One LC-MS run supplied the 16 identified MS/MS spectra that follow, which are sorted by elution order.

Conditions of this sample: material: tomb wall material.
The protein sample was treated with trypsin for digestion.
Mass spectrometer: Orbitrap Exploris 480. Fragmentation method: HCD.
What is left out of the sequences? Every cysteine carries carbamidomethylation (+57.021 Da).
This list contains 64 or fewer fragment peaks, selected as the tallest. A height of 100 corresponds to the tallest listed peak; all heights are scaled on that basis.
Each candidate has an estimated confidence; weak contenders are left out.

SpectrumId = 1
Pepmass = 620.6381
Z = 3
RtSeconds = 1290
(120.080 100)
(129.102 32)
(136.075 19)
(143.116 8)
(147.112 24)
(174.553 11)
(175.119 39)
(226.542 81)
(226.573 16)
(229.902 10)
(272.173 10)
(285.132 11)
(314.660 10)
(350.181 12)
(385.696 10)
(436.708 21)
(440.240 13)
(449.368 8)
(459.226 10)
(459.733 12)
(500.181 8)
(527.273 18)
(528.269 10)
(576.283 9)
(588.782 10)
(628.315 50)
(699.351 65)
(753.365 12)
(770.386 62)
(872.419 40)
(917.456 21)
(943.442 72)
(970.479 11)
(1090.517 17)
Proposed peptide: LTREEQDAFAATSHQR
Confidence: confident
Other candidates: none
Calculated monoisotopic mass: 1858.8922 Da; Cleavages seen: 8 of 15; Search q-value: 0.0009; Order not shown by the fragments: L1-D7, H14-Q15
Fragment ions: immonium F 120.08, b8 943.44, y6 699.35, y7 770.39, y5 628.32, b7 872.42, y1 175.12, b7^2 436.71, y8 917.46, y4 527.27, b9 1090.52, y3 440.24, y6^2 350.18, y7-NH3 753.37, y9-H2O 970.48, y5^2 314.66, y7^2 385.70, y8^2 459.23

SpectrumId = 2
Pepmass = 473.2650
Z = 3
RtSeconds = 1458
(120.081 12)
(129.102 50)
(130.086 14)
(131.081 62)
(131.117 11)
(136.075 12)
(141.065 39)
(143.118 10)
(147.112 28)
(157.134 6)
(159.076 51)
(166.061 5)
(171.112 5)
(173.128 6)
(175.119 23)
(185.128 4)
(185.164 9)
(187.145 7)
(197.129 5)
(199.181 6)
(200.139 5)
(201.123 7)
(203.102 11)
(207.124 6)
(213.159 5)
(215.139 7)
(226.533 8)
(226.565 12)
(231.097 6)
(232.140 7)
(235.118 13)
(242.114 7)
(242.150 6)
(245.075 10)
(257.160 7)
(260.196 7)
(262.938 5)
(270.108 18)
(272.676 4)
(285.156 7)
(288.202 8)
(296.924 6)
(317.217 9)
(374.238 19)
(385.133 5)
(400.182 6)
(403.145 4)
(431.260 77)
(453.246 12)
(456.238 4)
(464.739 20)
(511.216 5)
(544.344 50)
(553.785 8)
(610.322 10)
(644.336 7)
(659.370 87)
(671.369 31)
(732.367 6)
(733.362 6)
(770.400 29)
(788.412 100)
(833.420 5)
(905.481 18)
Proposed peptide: IQGTIPHPIQGEK
Confidence: probable
Other candidates: none
Calculated monoisotopic mass: 1416.7725 Da; Cleavages seen: 4 of 12; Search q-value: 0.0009; Order not shown by the fragments: I1-Q2, G3-I5, P6-H7, P8-E12
Fragment ions: y1-H2O 129.10, y6 671.37, y1 147.11, y8 905.48, y1-NH3 130.09, y8^2 453.25, y12-NH3^2 644.34, b2 242.15

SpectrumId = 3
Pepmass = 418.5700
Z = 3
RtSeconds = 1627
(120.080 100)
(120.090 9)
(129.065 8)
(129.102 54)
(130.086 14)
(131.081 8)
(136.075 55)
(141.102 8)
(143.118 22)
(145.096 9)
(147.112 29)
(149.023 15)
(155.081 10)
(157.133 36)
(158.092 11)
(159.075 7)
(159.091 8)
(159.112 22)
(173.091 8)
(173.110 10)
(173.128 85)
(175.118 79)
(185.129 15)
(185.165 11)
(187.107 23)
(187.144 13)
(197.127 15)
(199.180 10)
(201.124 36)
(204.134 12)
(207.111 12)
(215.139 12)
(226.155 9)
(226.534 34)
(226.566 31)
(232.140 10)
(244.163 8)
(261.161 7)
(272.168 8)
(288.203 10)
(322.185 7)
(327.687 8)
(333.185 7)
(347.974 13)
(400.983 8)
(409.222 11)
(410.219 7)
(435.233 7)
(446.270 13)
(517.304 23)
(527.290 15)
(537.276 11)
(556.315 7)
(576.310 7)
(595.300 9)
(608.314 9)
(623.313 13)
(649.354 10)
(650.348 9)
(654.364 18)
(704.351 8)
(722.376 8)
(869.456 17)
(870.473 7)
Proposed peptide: SLAISQHALGTR
Confidence: confident
Other candidates: none
Calculated monoisotopic mass: 1252.6888 Da; Cleavages seen: 7 of 11; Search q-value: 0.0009; Order not shown by the fragments: S1-L2, A3-I4, S5-Q6, G10-T11
Fragment ions: a2 173.13, y1 175.12, b2 201.12, y5 517.30, y6 654.36, y8 869.46, y10^2 527.29, y4 446.27, y1-NH3 158.09, a3 244.16, y6^2 327.69, y3 333.19, y8^2 435.23, int(HAL) 322.19

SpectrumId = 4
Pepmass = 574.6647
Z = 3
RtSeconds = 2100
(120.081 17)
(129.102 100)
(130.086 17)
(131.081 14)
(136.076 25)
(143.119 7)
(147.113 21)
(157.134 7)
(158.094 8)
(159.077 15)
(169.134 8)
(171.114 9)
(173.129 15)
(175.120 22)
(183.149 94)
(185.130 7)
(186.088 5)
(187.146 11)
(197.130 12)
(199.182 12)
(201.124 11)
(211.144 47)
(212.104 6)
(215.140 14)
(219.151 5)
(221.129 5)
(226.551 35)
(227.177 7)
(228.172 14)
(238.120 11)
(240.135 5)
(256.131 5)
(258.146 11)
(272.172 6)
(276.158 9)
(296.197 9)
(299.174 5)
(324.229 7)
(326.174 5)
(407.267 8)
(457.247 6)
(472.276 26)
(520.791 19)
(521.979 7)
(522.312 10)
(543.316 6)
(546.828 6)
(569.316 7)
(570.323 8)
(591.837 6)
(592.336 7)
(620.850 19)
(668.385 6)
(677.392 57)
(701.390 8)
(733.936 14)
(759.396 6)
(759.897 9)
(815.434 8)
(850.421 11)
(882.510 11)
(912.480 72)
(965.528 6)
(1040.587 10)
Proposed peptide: GTPIITVKPNSAAPVEK
Confidence: confident
Other candidates: none
Calculated monoisotopic mass: 1720.9723 Da; Cleavages seen: 13 of 16; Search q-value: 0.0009; Order not shown by the fragments: G1-T2, S11-A12, P14-V15
Fragment ions: y1-H2O 129.10, y9 912.48, y13^2 677.39, y4 472.28, y1 147.11, y10^2 520.79, y12^2 620.85, y1-NH3 130.09, b2 159.08, y14^2 733.94, a2 131.08, y2-H2O 258.15, b3-H2O 238.12, y10 1040.59, y15^3+i 522.31, y2 276.16, y7 701.39, y8 815.43, y11^2 570.32, y15^3 521.98, int(PII) 324.23, y13-H2O^2 668.39, y5 543.32, int(AAP) 240.14, b3 256.13, int(PVE) 326.17

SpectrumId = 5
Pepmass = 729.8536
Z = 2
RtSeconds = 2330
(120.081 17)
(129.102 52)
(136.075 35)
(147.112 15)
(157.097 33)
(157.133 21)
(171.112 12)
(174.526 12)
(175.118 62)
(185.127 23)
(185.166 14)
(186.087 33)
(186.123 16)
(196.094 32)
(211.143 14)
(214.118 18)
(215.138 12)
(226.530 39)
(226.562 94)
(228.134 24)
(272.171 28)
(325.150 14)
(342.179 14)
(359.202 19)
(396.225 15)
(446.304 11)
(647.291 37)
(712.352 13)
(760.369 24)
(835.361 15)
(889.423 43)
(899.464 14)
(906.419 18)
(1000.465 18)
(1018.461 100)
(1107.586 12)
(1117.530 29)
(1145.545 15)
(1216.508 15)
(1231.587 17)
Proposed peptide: GVANVEEICGASPR
Confidence: confident
Other candidates: none
Calculated monoisotopic mass: 1457.6933 Da; Cleavages seen: 10 of 13; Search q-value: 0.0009; Order not shown by the fragments: G1-V2, C9-A11
Fragment ions: y9 1018.46, y1 175.12, a2 129.10, y8 889.42, y6 647.29, int(AN) 186.09, b2 157.10, y10 1117.53, y2 272.17, b3 228.13, y7 760.37, y3 359.20, y9-H2O 1000.47, int(NV) 214.12, y11 1231.59, int(NV-CO) 186.12, b4-NH3 325.15, b4 342.18, int(VA) 171.11

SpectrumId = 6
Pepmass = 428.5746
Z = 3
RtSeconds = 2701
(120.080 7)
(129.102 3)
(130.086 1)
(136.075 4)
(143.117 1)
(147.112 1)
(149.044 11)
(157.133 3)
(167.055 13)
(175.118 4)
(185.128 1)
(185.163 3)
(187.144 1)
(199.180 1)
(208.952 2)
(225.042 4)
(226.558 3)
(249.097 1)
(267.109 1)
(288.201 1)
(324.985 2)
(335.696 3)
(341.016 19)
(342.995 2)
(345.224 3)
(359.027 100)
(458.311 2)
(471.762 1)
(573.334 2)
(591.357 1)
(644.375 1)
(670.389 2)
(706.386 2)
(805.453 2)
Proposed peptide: VIEHVDFVAVR
Confidence: probable
Other candidates: none
Calculated monoisotopic mass: 1282.7034 Da; Cleavages seen: 6 of 10; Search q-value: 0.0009; Order not shown by the fragments: V1-E3, F7-V8, A9-V10
Fragment ions: immonium F 120.08, y1 175.12, a2 185.16, y3 345.22, y6 706.39, y7 805.45, y5 591.36, y8^2 471.76

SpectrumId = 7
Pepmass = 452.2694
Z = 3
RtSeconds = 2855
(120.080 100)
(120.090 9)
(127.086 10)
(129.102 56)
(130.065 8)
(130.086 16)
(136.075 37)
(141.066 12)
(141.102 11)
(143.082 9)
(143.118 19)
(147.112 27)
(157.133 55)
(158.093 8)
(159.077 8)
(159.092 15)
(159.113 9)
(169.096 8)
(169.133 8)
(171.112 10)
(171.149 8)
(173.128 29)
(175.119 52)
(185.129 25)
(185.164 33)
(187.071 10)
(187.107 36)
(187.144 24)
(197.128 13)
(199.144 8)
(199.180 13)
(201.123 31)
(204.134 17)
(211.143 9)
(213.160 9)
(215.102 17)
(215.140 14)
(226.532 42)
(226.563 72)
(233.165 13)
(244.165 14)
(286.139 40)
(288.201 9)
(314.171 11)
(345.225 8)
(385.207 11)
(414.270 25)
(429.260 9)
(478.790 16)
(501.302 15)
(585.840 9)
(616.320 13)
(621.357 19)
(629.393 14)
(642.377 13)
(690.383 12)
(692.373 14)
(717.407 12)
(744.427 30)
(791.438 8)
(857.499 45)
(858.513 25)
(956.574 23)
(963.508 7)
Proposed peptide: IADVVLDKSPLGK
Confidence: confident
Other candidates: none
Calculated monoisotopic mass: 1353.7868 Da; Cleavages seen: 11 of 12; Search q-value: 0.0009; Order not shown by the fragments: D3-V4
Fragment ions: y1-H2O 129.10, a2 157.13, y8 857.50, int(ADV) 286.14, y2-NH3 187.11, y7 744.43, y1 147.11, b2 185.13, y4 414.27, y9 956.57, y12^2 621.36, y2 204.13, y9^2 478.79, y1-NH3 130.09, y5 501.30, y6 629.39, int(DVV) 314.17, int(ADVV) 385.21, y8^2 429.26, y11^2 585.84, y3^2 159.11

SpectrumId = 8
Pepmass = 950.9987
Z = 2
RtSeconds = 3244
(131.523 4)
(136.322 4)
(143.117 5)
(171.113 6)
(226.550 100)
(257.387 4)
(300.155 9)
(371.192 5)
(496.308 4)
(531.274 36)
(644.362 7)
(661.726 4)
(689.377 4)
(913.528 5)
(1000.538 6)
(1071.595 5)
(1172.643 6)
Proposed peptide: AVEAEQTTASGLVIPDTAK
Confidence: probable
Other candidates: none
Calculated monoisotopic mass: 1899.9789 Da; Cleavages seen: 8 of 18; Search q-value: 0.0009; Order not shown by the fragments: A1-V2, E5-T7, A9-S10, G11-V13, P15-K19
Fragment ions: y5 531.27, b3 300.16, y6 644.36, b2 171.11, y12 1172.64, y9 913.53, a2 143.12, y11 1071.60, b4 371.19

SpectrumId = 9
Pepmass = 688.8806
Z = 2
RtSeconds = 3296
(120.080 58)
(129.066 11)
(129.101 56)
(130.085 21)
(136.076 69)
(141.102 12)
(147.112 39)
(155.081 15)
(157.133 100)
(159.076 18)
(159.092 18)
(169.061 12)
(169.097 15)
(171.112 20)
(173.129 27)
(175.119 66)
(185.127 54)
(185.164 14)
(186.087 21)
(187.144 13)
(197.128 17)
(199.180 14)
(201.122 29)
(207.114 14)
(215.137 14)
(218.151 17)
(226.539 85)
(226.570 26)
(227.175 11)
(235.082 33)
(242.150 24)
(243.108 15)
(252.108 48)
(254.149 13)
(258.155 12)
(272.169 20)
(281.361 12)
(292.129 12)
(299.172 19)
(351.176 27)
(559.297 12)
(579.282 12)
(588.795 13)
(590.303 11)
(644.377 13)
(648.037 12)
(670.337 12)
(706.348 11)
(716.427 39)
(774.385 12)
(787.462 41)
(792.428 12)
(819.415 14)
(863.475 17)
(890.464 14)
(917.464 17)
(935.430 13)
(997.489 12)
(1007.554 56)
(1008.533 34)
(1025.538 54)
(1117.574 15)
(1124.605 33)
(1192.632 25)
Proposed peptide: AIGQGYASGLAGIAK
Confidence: confident
Other candidates: none
Calculated monoisotopic mass: 1375.7460 Da; Cleavages seen: 7 of 14; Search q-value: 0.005; Order not shown by the fragments: A1-I2, G5-Y6, S8-I13
Fragment ions: a2 157.13, immonium Y 136.08, y11 1007.55, y1-H2O 129.10, b2 185.13, y9 787.46, y8 716.43, y1 147.11, y2-NH3 201.12, y13 1192.63, b3 242.15, y1-NH3 130.09, int(IGQ) 299.17, y2 218.15, int(GQG) 243.11, y12-H2O^2 559.30, int(GYA) 292.13, b6 590.30

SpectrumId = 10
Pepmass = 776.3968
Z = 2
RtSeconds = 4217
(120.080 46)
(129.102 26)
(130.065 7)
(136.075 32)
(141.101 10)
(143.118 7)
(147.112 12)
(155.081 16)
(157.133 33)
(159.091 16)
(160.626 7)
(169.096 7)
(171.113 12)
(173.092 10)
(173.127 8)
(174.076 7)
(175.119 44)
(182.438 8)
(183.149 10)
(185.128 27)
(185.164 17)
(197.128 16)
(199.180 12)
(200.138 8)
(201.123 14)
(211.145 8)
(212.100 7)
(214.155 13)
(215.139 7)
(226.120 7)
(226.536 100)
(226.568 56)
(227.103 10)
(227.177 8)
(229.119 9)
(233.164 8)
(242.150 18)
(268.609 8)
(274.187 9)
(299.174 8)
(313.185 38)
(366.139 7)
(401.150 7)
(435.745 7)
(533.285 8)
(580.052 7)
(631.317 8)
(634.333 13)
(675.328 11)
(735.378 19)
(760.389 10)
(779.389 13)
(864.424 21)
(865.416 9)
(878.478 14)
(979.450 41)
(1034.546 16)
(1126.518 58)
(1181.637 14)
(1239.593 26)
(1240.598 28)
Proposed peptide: ALQIFDETTCVVR
Confidence: confident
Other candidates: none
Calculated monoisotopic mass: 1550.7763 Da; Cleavages seen: 10 of 12; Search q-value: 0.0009; Order not shown by the fragments: A1-L2, C10-V11
Fragment ions: y9 1126.52, immonium F 120.08, y1 175.12, y8 979.45, b3 313.19, a2 157.13, y10+i 1240.60, b2 185.13, y10 1239.59, y7 864.42, y6 735.38, y5 634.33, y11-H2O^2 675.33, y2 274.19, y4 533.29

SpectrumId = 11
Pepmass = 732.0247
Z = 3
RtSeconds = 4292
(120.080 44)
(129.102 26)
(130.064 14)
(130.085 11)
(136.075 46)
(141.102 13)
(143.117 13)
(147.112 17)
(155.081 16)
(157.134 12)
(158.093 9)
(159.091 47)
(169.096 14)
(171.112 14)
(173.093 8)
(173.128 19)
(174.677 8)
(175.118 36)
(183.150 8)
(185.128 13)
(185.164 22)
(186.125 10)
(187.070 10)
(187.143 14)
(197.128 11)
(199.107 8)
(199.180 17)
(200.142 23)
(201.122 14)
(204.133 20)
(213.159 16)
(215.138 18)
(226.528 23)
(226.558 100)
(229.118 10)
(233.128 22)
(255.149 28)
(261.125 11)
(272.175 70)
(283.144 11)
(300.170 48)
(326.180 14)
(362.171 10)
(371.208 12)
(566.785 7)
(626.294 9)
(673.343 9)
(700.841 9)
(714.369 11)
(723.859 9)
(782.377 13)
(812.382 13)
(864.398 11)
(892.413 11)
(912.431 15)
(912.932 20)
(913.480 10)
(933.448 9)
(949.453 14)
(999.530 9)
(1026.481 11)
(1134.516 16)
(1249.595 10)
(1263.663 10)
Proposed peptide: WLAPYTGSALGQHWMYQGK
Confidence: confident
Other candidates: none
Calculated monoisotopic mass: 2193.0466 Da; Cleavages seen: 9 of 18; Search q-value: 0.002; Order not shown by the fragments: W1-L2, P4-Y5, T6-L10, G11-Q12, M15-Q17
Fragment ions: a2 272.18, b2 300.17, immonium W 159.09, immonium Y 136.08, y1-H2O 129.10, y16^2+i 912.93, y2 204.13, y1 147.11, y9 1134.52, y16^2 912.43, y7 949.45, y6 812.38, y14^2 782.38, b3 371.21, b6-H2O 714.37, y1-NH3 130.09, int(PYT) 362.17, y2-H2O 186.13, y5 626.29

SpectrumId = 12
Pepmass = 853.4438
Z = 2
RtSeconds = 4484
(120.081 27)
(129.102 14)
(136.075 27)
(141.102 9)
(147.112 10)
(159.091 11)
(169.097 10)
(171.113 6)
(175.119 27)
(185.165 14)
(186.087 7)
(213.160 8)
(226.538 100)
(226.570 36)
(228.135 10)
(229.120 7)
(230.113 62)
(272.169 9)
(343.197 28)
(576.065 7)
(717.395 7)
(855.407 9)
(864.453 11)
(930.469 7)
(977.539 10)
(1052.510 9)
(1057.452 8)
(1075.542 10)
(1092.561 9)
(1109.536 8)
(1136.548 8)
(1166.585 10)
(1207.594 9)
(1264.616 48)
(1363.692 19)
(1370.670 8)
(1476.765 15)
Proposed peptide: TQLVGDDLFVTNVER
Confidence: confident
Other candidates: none
Calculated monoisotopic mass: 1704.8683 Da; Cleavages seen: 9 of 14; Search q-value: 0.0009; Order not shown by the fragments: T1-Q2, V10-E14
Fragment ions: b2 230.11, y11 1264.62, b3 343.20, immonium F 120.08, y1 175.12, y12 1363.69, y13 1476.77, int(LV-CO) 185.17, y7 864.45, y8 977.54, y9-NH3 1075.54, y10 1207.59, y9 1092.56, int(LV) 213.16, y6 717.40, int(DL) 229.12

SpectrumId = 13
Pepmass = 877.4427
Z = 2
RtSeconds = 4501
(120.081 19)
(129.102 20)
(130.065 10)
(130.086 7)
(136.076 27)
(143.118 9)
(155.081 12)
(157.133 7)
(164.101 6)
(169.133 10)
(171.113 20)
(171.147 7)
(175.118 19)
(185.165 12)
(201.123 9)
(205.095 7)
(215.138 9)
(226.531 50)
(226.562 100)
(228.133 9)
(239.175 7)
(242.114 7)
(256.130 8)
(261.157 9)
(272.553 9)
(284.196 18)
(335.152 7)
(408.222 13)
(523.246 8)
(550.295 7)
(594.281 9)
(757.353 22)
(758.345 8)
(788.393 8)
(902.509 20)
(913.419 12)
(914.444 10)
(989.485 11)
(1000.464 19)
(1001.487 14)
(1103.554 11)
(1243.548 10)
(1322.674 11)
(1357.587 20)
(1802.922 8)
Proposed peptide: IGILNDQSGVYADFGGK
Confidence: confident
Other candidates: none
Calculated monoisotopic mass: 1752.8683 Da; Cleavages seen: 11 of 16; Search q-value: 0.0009; Order not shown by the fragments: I1-G2, D6-Q7, G9-V10, G15-K17
Fragment ions: immonium Y 136.08, y7 757.35, y13 1357.59, y1-H2O 129.10, b2 171.11, immonium F 120.08, y10 1000.46, b3 284.20, y4 408.22, y9 913.42, y12 1243.55, y3 261.16, a2 143.12, y6 594.28, y5 523.25, y1-NH3 130.09

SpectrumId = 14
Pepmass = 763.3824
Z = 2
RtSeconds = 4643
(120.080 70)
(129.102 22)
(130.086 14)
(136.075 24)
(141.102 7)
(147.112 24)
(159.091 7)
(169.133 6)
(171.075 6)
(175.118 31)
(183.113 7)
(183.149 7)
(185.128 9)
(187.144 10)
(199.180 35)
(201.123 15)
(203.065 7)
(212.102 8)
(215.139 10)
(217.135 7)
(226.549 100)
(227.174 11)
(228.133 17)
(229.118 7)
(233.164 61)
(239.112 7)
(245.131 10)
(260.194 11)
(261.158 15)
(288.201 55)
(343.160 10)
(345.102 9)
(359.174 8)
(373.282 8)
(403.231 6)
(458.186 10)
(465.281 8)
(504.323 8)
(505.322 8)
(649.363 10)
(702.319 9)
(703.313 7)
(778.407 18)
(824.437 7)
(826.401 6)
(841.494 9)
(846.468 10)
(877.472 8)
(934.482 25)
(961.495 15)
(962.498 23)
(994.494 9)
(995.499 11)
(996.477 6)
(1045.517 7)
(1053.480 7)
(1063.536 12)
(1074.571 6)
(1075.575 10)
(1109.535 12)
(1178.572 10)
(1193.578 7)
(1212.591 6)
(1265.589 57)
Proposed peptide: FISDEGVEFVDIR
Confidence: confident
Other candidates: none
Calculated monoisotopic mass: 1524.7460 Da; Cleavages seen: 9 of 12; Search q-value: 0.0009; Order not shown by the fragments: F1-I2, E5-G6, F9-V10
Fragment ions: immonium F 120.08, a2 233.16, y11 1265.59, y2 288.20, y1 175.12, y6 778.41, b2 261.16, y9 1063.54, y5 649.36, y10 1178.57, y7 877.47, y9-H2O 1045.52, y3 403.23

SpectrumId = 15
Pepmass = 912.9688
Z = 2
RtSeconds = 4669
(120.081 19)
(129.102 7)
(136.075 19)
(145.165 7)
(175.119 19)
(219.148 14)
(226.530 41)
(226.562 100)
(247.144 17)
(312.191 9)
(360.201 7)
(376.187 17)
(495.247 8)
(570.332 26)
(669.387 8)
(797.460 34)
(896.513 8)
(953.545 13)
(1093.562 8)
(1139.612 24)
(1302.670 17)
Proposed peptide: FVEFYGDGVAAVPLANR
Confidence: probable
Other candidates: none
Calculated monoisotopic mass: 1823.9206 Da; Cleavages seen: 7 of 16; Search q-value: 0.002; Order not shown by the fragments: F1-V2, G6-V12, P13-L14, A15-N16
Fragment ions: y5 570.33, y12 1139.61, immonium Y 136.08, immonium F 120.08, y1 175.12, b2 247.14, b3 376.19, y13 1302.67, a2 219.15, y3 360.20

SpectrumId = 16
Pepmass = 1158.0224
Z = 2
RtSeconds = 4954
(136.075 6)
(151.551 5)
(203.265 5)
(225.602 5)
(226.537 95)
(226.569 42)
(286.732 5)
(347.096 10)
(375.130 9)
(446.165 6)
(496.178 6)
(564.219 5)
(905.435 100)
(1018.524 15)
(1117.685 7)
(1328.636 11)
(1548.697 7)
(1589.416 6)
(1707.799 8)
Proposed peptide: VCDAYGTGYFYIPGTETCLK
Confidence: probable
Other candidates: none
Calculated monoisotopic mass: 2314.0286 Da; Cleavages seen: 6 of 19; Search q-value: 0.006; Order not shown by the fragments: V1-D3, Y5-T7, G8-Y9, F10-Y11, P13-K20
Fragment ions: y8 905.44, y9 1018.52, y11 1328.64, int(CDA) 347.10, b3 375.13, y13 1548.70, immonium Y 136.08, b4 446.17